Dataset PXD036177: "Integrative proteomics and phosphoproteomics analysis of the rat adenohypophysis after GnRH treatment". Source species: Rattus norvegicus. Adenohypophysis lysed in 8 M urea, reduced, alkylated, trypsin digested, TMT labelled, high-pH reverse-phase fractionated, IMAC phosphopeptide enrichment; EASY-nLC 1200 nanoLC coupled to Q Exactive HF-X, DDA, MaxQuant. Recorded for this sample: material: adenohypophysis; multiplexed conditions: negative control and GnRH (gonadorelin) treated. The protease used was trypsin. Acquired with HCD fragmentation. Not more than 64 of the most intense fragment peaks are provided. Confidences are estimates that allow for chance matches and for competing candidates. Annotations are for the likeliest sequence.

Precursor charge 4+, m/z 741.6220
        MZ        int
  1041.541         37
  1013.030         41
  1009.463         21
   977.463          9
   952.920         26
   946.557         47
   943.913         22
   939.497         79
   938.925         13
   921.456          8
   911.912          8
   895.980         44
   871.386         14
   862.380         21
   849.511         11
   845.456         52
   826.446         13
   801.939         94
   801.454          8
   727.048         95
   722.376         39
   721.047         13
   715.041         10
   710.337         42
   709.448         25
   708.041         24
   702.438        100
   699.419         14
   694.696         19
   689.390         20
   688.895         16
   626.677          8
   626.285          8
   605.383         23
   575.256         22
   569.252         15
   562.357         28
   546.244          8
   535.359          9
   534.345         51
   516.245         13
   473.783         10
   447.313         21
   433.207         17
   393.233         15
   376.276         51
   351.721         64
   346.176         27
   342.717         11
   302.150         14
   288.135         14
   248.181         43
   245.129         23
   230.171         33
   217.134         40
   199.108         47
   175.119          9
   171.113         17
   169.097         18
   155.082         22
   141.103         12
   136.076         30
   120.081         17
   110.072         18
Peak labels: 110.072: imm(H) | 120.081: imm(F) | 136.076: imm(Y) | 230.171: tag ion | 342.717: y5-H2O++ | 351.721: y5++ | 376.276: y1 | 393.233: b1 | 447.313: y2 | 473.783: y7++ | 534.345: y3 | 605.383: y4 | 702.438: y5 | 826.446: b6 | 849.511: y6 | 862.380: b14-H2O++ | 871.386: b14++ | 943.913: b15-H2O++ | 946.557: y7 | 952.920: b15++ | 1009.463: b16++
Interpretation: [+229.1629]-YPAGAHAPHC[+57.0215]EM[+15.9949]SSYIPFPASAK[+229.1629] (high)
PTMs: a TMT 6/10/11-plex tag on the N-terminus, carbamidomethylation on C10, oxidation on M12 and a TMT 6/10/11-plex tag on K23
Formula: C128[13C]8H201N31[15N]2O37S2
Precursor mass error: +2.6 ppm
Cleavages seen: 11 of 22
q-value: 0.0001
From protein: TAP binding protein (Tapbp, A0ABK0LGP5)
Protein's organism: Rattus norvegicus
Neutral mass: 2962.459 Da
Stretches of unproven order: P2-H6, A7-S14